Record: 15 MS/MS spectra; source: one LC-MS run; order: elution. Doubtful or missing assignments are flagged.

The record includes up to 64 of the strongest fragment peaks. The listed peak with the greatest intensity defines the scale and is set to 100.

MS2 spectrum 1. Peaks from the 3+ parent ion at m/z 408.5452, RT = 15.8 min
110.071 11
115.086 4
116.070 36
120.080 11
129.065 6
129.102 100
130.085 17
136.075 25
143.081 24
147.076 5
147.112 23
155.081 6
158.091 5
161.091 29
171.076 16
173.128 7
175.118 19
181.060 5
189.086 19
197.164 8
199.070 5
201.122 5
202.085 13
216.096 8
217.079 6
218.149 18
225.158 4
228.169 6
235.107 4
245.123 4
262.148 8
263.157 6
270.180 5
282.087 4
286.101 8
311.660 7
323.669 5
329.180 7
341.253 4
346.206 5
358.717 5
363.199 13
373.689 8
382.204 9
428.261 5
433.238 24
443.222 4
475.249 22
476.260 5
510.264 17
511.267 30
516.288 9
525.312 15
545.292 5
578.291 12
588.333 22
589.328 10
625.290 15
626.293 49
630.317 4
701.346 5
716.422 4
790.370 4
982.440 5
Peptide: KLSSET[-18.0106]YSQAK [low, 60%] or KLSSETYS[-18.0106]QAK [very low, 10%] or KLSSE[-18.0106]TYSQAK [very low, 5%]
Localization is not certain.
Fragment ions (best match):
129.102  y1-H2O
136.075  imm Y
433.238  y4
147.112  y1
218.149  y2
130.085  y1-NH3
578.291  y5-H2O
329.180  y3-NH3
545.292  b5
201.122  y2-NH3
346.206  y3
982.440  y9
225.158  b2-NH3
790.370  y7-H2O

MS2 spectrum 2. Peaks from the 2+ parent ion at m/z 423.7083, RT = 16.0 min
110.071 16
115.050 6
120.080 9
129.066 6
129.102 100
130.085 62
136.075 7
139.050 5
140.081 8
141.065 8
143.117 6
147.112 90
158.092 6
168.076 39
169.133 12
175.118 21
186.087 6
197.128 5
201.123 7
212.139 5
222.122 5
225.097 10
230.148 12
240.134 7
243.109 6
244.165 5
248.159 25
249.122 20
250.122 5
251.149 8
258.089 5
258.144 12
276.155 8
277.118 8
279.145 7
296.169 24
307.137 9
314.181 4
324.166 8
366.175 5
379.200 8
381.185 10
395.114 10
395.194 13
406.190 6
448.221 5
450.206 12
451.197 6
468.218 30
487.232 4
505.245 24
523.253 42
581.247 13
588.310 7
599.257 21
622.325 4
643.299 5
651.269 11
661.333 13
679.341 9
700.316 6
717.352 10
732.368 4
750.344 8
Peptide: GGAGVGS[-18.0106]MTK [medium, 80%] or GGAGVGSMT[-18.0106]K [very low, 5%]
Localization is not certain.
Fragment ions (best match):
129.102  y1-H2O
147.112  y1
130.085  y1-NH3
168.076  b3-H2O
468.218  b7
248.159  y2
505.245  y5
599.257  b8
661.333  y7
581.247  b8-H2O
395.194  y9++
450.206  b7-H2O
230.148  y2-H2O
225.097  b4-H2O
381.185  b6-H2O
324.166  b5-H2O
379.200  y3
186.087  b3
700.316  b9
158.092  a3
243.109  b4
129.066  internal GA
115.050  b2
448.221  y4
258.089  internal GS[-18.0106]M
732.368  y8
487.232  y5-H2O

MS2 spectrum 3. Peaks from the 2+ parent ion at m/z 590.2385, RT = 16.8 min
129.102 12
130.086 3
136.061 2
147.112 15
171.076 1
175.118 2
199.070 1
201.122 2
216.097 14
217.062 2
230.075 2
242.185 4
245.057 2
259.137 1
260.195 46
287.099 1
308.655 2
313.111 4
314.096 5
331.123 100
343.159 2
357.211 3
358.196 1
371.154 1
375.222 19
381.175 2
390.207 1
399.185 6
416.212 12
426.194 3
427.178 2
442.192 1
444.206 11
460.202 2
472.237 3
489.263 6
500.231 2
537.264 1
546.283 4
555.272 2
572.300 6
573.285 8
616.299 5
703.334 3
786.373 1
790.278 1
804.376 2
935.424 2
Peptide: M[+15.9949]D[-18.0106]MTSPEQSR [low, 40%]
Fragment ions:
616.299  y5
703.334  y6
935.424  y8
804.376  y7
343.159  y6-H2O++
217.062  a2
175.118  y1
245.057  b2
308.655  y5++
390.207  y3
790.278  b7
786.373  y7-H2O

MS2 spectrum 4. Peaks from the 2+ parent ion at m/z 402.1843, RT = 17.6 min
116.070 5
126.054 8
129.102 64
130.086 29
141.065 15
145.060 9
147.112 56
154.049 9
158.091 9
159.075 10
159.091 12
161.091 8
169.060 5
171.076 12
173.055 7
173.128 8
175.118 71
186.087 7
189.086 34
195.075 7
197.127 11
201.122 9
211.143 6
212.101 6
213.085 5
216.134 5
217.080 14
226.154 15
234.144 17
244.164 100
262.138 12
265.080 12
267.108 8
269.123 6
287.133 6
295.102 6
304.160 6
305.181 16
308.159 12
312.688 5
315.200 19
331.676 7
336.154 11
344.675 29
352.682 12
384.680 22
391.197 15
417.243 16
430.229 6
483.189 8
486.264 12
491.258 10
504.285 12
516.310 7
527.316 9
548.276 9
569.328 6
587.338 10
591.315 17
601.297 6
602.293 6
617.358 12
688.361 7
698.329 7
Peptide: DGT[-18.0106]GWASK [medium, 80%] or D[-18.0106]GTGWASK [very low, 10%]
Localization is not certain.
Fragment ions (best match):
129.102  y1-H2O
147.112  y1
130.086  y1-NH3
344.675  y7++
234.144  y2
305.181  y3
159.091  imm W
336.154  y7-NH3++
491.258  y4
548.276  y5
145.060  a2
173.055  b2
295.102  b4-H2O
216.134  y2-H2O

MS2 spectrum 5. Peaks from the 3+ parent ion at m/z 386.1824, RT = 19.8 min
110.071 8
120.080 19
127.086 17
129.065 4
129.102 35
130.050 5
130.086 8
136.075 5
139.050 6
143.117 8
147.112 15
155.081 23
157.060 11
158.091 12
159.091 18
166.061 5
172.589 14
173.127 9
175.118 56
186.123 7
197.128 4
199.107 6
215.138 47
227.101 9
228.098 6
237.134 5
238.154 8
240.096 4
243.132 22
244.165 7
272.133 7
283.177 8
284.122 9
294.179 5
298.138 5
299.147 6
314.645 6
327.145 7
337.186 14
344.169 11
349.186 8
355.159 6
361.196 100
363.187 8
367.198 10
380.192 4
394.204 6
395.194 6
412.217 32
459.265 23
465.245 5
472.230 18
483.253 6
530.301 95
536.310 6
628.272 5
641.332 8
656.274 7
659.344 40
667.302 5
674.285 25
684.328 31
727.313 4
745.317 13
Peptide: KGPEADSE[-18.0106]WR [low, 45%] or KGPEAD[-18.0106]SEWR [very low, 20%] or KGPEADS[-18.0106]EWR [very low, 20%]
Localization is not certain.
Fragment ions (best match):
361.196  y2
175.118  y1
412.217  b4
674.285  y5
159.091  imm W
472.230  y3
172.589  y2-NH3++
745.317  y6
158.091  y1-NH3
344.169  y2-NH3
284.122  internal GPE
283.177  b3
656.274  y5-H2O
186.123  b2
483.253  b5
395.194  b4-NH3
355.159  internal GPEA
394.204  b4-H2O
298.138  internal PEA
465.245  b5-H2O
667.302  b7-H2O
727.313  y6-H2O

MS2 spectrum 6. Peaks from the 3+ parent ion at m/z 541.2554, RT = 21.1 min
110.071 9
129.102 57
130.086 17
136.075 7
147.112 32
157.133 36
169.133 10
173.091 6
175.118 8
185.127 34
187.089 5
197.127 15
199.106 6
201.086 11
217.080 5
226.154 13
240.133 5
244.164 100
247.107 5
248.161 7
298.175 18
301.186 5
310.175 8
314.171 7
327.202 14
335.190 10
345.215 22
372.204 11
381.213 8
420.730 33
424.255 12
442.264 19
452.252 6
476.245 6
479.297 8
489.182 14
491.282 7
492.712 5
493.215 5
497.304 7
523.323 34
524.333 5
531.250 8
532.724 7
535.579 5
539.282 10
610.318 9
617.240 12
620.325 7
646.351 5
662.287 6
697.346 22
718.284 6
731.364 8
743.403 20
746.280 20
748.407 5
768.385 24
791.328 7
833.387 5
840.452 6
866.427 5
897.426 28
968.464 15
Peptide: M[+15.9949]IMD[-18.0106]QEKQEGVSTK [low, 45%] or MIM[+15.9949]D[-18.0106]QEKQEGVSTK [very low, 35%] or M[+15.9949]IMDQE[-18.0106]KQEGVSTK [very low, 5%]
Localization is not certain.
Fragment ions (best match):
129.102  y1-H2O
147.112  y1
746.280  b6
130.086  y1-NH3
197.127  b2-CH4SO
489.182  b4
617.240  b5
335.190  y3
731.364  y7-NH3
620.325  y6
248.161  y2
491.282  y5
718.284  a6
493.215  b8-NH3++
492.712  b8-H2O++
535.579  parent-NH3+++

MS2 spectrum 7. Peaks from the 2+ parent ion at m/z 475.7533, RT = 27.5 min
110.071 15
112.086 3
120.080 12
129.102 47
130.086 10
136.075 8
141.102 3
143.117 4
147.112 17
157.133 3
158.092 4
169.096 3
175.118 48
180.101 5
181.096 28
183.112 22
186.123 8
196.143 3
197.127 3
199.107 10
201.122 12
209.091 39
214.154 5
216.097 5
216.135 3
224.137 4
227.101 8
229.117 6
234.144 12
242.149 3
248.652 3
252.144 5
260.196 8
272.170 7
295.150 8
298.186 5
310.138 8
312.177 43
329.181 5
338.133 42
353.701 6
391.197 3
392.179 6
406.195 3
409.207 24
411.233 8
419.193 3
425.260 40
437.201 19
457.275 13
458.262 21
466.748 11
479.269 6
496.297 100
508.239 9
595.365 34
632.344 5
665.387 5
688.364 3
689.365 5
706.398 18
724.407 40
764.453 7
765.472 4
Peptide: EPEVAIHR [high, 99%]
Fragment ions:
496.297  y4
175.118  y1
312.177  y2
338.133  b3-H2O
724.407  y6
425.260  y3
209.091  b2-H2O
595.365  y5
437.201  b4-H2O
706.398  y6-H2O
110.071  imm H
201.122  internal EV-CO
466.748  parent-H2O++
199.107  a2
508.239  b5-H2O
295.150  y2-NH3
227.101  b2
411.233  y7++
353.701  y6-H2O++
229.117  internal EV
479.269  y4-NH3
298.186  y5++
158.092  y1-NH3
248.652  y4++
112.086  imm R-NH3

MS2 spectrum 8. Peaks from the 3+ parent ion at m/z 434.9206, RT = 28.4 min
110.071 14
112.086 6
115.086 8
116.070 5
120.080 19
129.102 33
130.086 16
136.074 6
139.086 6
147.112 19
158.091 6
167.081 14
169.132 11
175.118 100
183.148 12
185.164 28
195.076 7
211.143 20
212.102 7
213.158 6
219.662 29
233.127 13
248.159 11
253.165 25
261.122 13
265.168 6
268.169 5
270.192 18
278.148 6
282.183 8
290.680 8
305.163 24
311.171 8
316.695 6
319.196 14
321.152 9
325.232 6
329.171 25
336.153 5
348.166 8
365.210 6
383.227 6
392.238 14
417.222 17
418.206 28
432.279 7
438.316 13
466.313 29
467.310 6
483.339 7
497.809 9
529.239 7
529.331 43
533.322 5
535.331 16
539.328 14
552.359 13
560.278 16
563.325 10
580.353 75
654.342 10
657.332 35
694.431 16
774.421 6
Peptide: LRPVNPN[-17.0265]PLATK [medium, 75%]
Fragment ions:
175.118  b3-H2O++
580.353  b5
529.331  y5
129.102  y1-H2O
466.313  b4
253.165  b2-NH3
305.163  y6-NH3++
211.143  internal PL
147.112  y1
270.192  b2
130.086  y1-NH3
167.081  internal PN[-17.0265]-CO
319.196  y3
438.316  a4
552.359  a5
183.148  internal PL-CO
248.159  y2
563.325  b5-NH3
311.171  internal PVN
290.680  b5++
195.076  internal PN[-17.0265]
432.279  y4
212.102  internal NP
383.227  internal PLAT
265.168  y5++
774.421  b7
112.086  imm R-NH3
116.070  y2-NH3++

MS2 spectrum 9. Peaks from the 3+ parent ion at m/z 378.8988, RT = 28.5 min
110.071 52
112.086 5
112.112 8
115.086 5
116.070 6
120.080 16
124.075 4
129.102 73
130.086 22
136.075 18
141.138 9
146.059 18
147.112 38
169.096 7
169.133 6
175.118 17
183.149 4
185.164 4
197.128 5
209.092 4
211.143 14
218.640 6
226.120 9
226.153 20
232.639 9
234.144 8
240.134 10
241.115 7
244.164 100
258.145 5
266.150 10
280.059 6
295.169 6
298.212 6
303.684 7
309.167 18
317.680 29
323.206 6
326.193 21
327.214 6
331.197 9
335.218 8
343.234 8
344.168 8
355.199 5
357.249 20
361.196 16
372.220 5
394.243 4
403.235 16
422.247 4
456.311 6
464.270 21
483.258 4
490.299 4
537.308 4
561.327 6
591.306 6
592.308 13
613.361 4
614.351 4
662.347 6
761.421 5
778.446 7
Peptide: KEPQT[-18.0106]LVIPK [fairly high, 85%]
Fragment ions:
244.164  y2
129.102  y1-H2O
147.112  y1
130.086  y1-NH3
226.153  y2-H2O
357.249  y3
240.134  b2-H2O
169.096  b3-H2O++
778.446  b7
241.115  b2-NH3
456.311  y4
662.347  b6-NH3
355.199  b3
761.421  b7-NH3
258.145  b2
483.258  b4

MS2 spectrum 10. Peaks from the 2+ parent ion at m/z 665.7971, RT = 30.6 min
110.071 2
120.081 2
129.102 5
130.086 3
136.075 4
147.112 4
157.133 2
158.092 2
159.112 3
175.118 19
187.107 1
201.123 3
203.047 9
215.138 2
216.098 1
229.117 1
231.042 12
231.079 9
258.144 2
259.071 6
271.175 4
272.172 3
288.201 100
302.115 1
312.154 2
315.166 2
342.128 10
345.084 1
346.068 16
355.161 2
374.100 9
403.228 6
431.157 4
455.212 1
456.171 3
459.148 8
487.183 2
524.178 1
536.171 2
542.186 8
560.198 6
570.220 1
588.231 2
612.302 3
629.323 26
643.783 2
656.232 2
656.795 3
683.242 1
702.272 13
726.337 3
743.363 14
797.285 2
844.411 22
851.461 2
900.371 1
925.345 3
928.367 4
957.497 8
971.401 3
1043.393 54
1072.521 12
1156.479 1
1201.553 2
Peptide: M[+15.9949]E[-18.0106]DLTNPEDIR [fairly high, 90%]
Fragment ions:
288.201  y2
1043.393  b9
629.323  y5
844.411  y7
175.118  y1
743.363  y6
702.272  b6
1072.521  y9
342.128  internal PED
231.079  a2
374.100  b3
957.497  y8
403.228  y3
259.071  b2
928.367  b8
271.175  y2-NH3
726.337  y6-NH3
201.123  internal DL-CO
456.171  internal NPED
656.795  parent-H2O++
612.302  y5-NH3
588.231  b5
158.092  y1-NH3
487.183  b4
315.166  y5++
215.138  internal LT
1156.479  b10
216.098  internal TN
570.220  b5-H2O
900.371  a8
455.212  internal PEDI
229.117  internal DL

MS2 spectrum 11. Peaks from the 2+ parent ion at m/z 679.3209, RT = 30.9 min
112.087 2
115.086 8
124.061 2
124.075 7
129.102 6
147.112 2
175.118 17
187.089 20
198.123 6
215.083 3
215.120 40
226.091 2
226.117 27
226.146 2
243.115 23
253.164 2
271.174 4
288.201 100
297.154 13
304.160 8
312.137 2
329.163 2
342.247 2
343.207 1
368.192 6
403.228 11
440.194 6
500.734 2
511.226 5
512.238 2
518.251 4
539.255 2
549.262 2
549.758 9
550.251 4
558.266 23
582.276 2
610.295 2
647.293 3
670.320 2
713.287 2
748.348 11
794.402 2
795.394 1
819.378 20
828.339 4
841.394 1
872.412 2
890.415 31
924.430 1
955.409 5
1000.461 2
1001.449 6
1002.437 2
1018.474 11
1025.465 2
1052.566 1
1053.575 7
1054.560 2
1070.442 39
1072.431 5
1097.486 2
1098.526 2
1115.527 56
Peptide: no reliable match

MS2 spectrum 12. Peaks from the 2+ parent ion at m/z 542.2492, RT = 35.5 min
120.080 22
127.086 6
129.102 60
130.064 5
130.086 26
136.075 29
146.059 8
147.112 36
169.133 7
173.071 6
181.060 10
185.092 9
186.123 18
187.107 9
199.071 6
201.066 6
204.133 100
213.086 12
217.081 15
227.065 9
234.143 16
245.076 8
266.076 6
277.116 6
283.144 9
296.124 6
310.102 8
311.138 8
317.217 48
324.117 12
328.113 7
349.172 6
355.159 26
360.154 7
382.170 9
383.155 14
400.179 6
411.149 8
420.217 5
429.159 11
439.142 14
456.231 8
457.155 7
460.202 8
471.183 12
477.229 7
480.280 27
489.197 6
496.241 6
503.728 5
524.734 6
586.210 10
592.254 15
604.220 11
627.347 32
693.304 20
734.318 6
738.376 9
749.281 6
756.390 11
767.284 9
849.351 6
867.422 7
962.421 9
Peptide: DET[-18.0106]EFYLGK [medium, 80%] or D[-18.0106]ETEFYLGK [very low, 5%]
Localization is not certain.
Fragment ions (best match):
204.133  y2
129.102  y1-H2O
317.217  y3
147.112  y1
627.347  y5
136.075  imm Y
480.280  y4
130.086  y1-NH3
120.080  imm F
186.123  y2-H2O
217.081  a2
439.142  b4-H2O
213.086  internal ET[-18.0106]
429.159  a4
604.220  b5
756.390  y6
586.210  b5-H2O
738.376  y6-H2O
187.107  y2-NH3
283.144  internal FY-CO
767.284  b6
185.092  internal ET[-18.0106]-CO
227.065  b2-H2O
310.102  b3-H2O
311.138  internal FY
245.076  b2
328.113  b3
360.154  internal T[-18.0106]EF
457.155  b4
749.281  b6-H2O
489.197  internal ET[-18.0106]EF
277.116  internal EF
420.217  y7++

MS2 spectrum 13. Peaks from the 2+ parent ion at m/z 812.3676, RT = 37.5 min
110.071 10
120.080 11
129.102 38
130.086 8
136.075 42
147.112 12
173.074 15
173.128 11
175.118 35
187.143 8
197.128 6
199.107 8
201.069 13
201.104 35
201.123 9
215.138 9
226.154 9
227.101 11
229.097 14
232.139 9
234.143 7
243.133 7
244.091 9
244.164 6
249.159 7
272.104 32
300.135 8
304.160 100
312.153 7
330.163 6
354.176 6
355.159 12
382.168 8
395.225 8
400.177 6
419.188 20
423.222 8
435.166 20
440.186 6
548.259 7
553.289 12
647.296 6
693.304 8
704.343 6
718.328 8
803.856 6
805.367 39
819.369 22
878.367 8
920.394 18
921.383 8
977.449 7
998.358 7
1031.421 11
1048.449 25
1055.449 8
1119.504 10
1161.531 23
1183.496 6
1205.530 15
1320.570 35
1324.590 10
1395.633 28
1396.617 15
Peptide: no confident match

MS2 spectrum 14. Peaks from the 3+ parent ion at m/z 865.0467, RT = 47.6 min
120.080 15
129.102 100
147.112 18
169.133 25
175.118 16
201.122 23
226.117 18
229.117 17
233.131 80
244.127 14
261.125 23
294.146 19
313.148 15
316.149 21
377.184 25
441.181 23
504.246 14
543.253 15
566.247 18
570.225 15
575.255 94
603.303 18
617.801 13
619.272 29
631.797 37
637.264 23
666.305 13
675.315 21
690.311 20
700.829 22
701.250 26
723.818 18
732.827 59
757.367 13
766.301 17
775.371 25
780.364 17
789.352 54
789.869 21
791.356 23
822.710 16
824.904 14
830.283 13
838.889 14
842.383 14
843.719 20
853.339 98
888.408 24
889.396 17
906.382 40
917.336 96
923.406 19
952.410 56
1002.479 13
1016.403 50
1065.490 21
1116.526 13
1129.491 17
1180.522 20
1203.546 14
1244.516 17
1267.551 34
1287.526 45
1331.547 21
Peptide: M[+15.9949]LKDDATDKDLSDLVSEMEMM[+31.9898]K [low, 50%] or M[+15.9949]LKDDATDKDLSDLVSEMEM[+31.9898]MK [low, 40%]
Localization is not certain.
Fragment ions (best match):
129.102  y1-H2O
917.336  y7
575.255  b10++
233.131  a2
732.827  b13++
952.410  y16++
1016.403  y8
906.382  b8
631.797  b11++
619.272  b5
201.122  internal LS
261.125  b2
441.181  y3
791.356  b7
675.315  b12++
1331.547  y11
316.149  internal DLS
843.719  parent-CH4SO+++
690.311  b6
566.247  b10-H2O++
723.818  b13-H2O++
147.112  y1
229.117  internal DL
780.364  b14-H2O++
1129.491  y9
1244.516  y10
570.225  y4
244.127  internal KD
842.383  b8-CH4SO
504.246  b4
666.305  b12-H2O++

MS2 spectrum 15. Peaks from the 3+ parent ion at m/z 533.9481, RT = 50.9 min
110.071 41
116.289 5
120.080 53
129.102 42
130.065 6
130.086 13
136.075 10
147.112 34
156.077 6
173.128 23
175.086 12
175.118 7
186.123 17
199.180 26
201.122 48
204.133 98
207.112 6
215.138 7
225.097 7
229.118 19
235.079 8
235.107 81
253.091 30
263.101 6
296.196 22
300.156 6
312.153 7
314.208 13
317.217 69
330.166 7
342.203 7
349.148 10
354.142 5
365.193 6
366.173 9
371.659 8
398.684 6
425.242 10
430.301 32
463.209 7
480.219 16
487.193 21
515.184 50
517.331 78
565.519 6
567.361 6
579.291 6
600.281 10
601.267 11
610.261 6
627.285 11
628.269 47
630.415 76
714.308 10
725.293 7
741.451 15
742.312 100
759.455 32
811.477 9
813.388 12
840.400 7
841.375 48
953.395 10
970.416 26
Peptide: DFN[+0.9840]HINVELSLLGK [fairly high, 95%]
Fragment ions:
742.312  b6
204.133  y2
235.107  a2
517.331  y5
630.415  y6
317.217  y3
120.080  imm F
515.184  b4
201.122  internal LS
841.375  b7
628.269  b5
129.102  y1-H2O
110.071  imm H
147.112  y1
430.301  y4
759.455  y7
253.091  internal N[+0.9840]H
970.416  b8
173.128  internal LS-CO
296.196  internal LSL-H2O
487.193  a4
229.118  internal VE
186.123  y2-H2O
480.219  internal N[+0.9840]HIN
741.451  y7-H2O
314.208  internal LSL
130.086  y1-NH3
813.388  a7
953.395  b8-NH3
366.173  internal N[+0.9840]HI
371.659  b6++
225.097  internal N[+0.9840]H-CO
312.153  internal ELS-H2O
330.166  internal ELS
610.261  b5-H2O
263.101  b2
365.193  internal HIN

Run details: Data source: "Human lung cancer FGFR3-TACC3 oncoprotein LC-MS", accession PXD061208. Species sampled: Homo sapiens. Conditions of this sample: strain: A549; material: cell lysate immunoprecipitate; genotype: FGFR3 overexpression; extract: anti-FLAG immunoprecipitation. Digestion of the proteins employed trypsin. The fragmentation method was HCD, and the measurements were made on Orbitrap Exploris 480.